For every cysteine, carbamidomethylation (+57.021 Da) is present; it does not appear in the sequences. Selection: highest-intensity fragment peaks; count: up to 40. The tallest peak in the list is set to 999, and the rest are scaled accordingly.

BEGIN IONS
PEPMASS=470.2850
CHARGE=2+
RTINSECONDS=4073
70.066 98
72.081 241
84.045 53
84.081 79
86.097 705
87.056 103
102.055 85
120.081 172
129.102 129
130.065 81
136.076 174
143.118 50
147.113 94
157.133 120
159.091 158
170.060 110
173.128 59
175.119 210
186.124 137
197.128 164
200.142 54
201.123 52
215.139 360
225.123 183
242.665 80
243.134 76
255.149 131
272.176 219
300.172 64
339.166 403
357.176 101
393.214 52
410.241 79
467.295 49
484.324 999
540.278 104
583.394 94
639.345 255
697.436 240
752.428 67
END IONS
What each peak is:
175.119 y1
484.324 y4
242.665 y4^2
583.394 y5
697.436 y6
243.134 b2
357.176 b3
467.295 y4-NH3
225.123 b2-H2O
339.166 b3-H2O
102.055 a1
215.139 a2
197.128 internal-VP
70.066 Imm-P
72.081 Imm-V
84.045 Imm-E-H2O
86.097 Imm-L/I
87.056 Imm-N
Candidates, best first:
#1 ELNVPIVR | 0.95
Mass error: +0.6 ppm
Bonds covered: 4 of 7
Stretches of unproven order: E1-L2, P5-V7

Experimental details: Enzymatic digestion was performed using trypsin.